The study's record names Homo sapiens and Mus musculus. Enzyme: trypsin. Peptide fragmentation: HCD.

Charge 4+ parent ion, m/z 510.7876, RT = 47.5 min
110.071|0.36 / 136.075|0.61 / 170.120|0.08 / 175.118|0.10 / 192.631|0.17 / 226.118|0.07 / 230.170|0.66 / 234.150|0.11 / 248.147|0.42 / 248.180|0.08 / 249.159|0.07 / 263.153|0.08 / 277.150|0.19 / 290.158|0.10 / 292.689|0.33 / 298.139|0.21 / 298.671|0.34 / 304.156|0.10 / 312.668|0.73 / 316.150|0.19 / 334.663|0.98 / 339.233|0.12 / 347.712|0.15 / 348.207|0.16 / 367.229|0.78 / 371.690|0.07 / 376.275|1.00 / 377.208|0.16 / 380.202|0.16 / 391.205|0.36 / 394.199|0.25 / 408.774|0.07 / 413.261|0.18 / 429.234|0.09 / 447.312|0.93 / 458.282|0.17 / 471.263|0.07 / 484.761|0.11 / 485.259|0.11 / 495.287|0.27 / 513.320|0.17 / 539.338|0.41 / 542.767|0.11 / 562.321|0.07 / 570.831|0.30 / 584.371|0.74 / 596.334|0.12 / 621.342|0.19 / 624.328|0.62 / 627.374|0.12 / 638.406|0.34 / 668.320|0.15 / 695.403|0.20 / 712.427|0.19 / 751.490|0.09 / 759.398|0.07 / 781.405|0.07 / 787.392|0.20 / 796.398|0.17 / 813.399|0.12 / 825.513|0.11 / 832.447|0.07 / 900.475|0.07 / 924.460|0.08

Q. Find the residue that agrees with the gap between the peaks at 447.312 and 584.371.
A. The separation is 137.059, consistent with histidine (H) at residue mass 137.059.

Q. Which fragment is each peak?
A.
110.07	immonium H
136.08	immonium Y
230.17	tag ion
248.15	b2++
292.69	y3++
298.14	int(LN[+0.9840]S-H2O)
304.16	b3-NH3++
312.67	b3++
316.15	int(LN[+0.9840]S)
339.23	a1
348.21	y4-NH3++
367.23	b1
376.28	y1
394.20	b4++
413.26	y5++
429.23	int(LN[+0.9840]SI)
447.31	y2
495.29	b2
513.32	y7++
542.77	b7-H2O++
562.32	y8-NH3++
570.83	y8++
584.37	y3
596.33	a3
624.33	b3
627.37	y9++
695.40	y4-NH3
712.43	y4
759.40	a4
787.39	b4
825.51	y5
900.48	b5

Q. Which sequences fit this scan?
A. [+229.1629]-HQEYLN[+0.9840]SILQHAK[+229.1629], 99%

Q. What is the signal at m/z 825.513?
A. m/z 825.513 is y5: the last 5 residues (LQHAK), charge 1+.

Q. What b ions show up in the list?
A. b1, b2, b3, b4 and b5.

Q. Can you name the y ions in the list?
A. y1, y2, y3, y4, y5, y7, y8 and y9.

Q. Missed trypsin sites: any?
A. No.